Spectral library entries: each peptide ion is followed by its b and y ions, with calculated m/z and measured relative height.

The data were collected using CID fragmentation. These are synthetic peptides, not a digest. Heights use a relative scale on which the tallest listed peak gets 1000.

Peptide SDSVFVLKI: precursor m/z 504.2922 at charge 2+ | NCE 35
876.483,680 b8
805.518,300 y7
748.388,780 b7
718.486,80 y6
635.304,350 b6
619.418,510 y5
536.235,140 b5
472.349,190 y4
460.776,10 y8^2
438.745,1000 b8^2
403.263,10 y7^2
389.167,140 b4
373.281,190 y3
290.098,60 b3
260.197,390 y2
203.066,140 b2

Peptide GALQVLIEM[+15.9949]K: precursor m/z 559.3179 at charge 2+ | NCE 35
989.570,20 y8
971.523,160 b9
876.486,230 y7
824.488,130 b8
748.427,550 y6
695.445,1000 b7
649.359,760 y5
582.361,560 b6
536.275,850 y4
530.807,20 y9^2
495.289,350 y8^2
469.277,430 b5
438.747,130 y7^2
423.191,870 y3
370.208,110 b4
294.148,140 y2
242.150,190 b3

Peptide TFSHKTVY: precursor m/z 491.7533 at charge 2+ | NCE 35
801.425,260 b7
734.383,690 y6
702.357,90 b6
647.351,160 y5
601.309,120 b5
510.292,120 y4
473.214,170 b4
441.229,160 y7^2
401.216,1000 b7^2
382.197,20 y3
367.695,370 y6^2
351.682,40 b6^2
336.155,50 b3
324.179,30 y5^2
301.158,10 b5^2
281.150,50 y2
249.123,220 b2
182.081,250 y1

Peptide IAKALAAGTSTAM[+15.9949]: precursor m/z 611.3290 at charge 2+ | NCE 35
1108.567,20 y12
1056.605,410 b12
1037.530,70 y11
985.568,130 b11
909.435,110 y10
884.520,90 b10
838.398,110 y9
797.488,340 b9
725.313,730 y8
696.440,100 b8
654.276,750 y7
639.419,850 b7
583.239,1000 y6
568.382,810 b6
554.787,500 y12^2
528.806,80 b12^2
526.218,120 y5
519.268,210 y11^2
497.345,590 b5
493.287,10 b11^2
442.764,20 b10^2
425.170,210 y4
399.248,20 b9^2
384.261,140 b4
338.138,60 y3
313.223,60 b3
237.090,90 y2
185.128,30 b2

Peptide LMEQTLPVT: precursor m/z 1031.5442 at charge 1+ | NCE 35
912.486,190 b8
813.417,10 b7
787.420,10 y7
716.365,1000 b6
603.281,90 b5
502.233,50 b4
429.271,30 y4
374.174,20 b3

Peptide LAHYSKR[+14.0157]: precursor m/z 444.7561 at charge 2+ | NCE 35
775.421,10 y6
704.384,70 y5
700.378,30 b6
572.283,20 b5
567.325,270 y4
485.251,40 b4
404.262,120 y3
388.214,190 y6^2
352.696,1000 y5^2
350.692,10 b6^2
322.187,130 b3
317.230,20 y2
189.135,90 y1
185.128,20 b2

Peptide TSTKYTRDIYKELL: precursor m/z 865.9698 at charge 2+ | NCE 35
1357.711,50 b11
1313.710,50 y10
1229.616,150 b10
1150.647,40 y9
1066.553,120 b9
1049.599,10 y8
953.469,100 b8
893.498,10 y7
838.442,40 b7
815.446,10 y13^2
800.422,1000 b13^2
778.471,70 y6
771.930,30 y12^2
743.880,470 b12^2
721.406,20 y11^2
679.359,240 b11^2
665.387,40 y5
615.312,30 b10^2
581.293,20 b5
502.324,40 y4

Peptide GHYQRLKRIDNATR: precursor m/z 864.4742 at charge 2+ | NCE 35
1381.745,36 b11
1267.702,1000 b10
1152.675,71 b9
1086.638,71 y9
1039.591,36 b8
845.459,36 y7
835.964,214 y13^2
777.418,607 b13^2
767.434,71 y12^2
755.395,500 b6
726.895,36 b12^2
642.311,71 b5
634.355,428 b10^2
576.841,36 b9^2
576.274,71 y5
461.247,714 y4

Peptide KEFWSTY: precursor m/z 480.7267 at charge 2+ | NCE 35
779.372,1000 b6
703.309,110 y5
678.325,250 b5
591.293,490 b4
556.240,190 y4
405.213,250 b3
390.190,110 b6^2
370.161,300 y3
296.150,120 b4^2
283.129,220 y2
258.145,30 b2
182.081,530 y1

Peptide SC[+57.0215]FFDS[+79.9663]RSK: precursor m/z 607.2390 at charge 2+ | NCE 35
1067.365,90 b8
980.333,40 b7
966.408,220 y7
824.232,20 b6
819.340,220 y6
672.271,150 y5
657.234,240 b5
563.723,140 y8^2
557.244,1000 y4
542.207,160 b4
534.186,110 b8^2
490.670,50 b7^2
483.708,450 y7^2
410.173,70 y6^2
395.138,390 b3
390.246,300 y3
336.639,30 y5^2
279.126,10 y4^2
248.070,420 b2
234.145,70 y2

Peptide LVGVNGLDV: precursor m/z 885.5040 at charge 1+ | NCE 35
772.420,40 y8
768.425,1000 b8
673.352,490 y7
653.398,340 b7
616.330,60 y6
540.314,70 b6
517.262,200 y5
483.293,120 b5
369.250,30 b4

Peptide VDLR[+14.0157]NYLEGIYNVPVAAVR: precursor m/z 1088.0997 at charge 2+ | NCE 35
1563.853,10 y14
1158.663,50 y11
1017.536,20 b8
988.557,10 y9
981.052,1000 y17^2
612.346,20 b5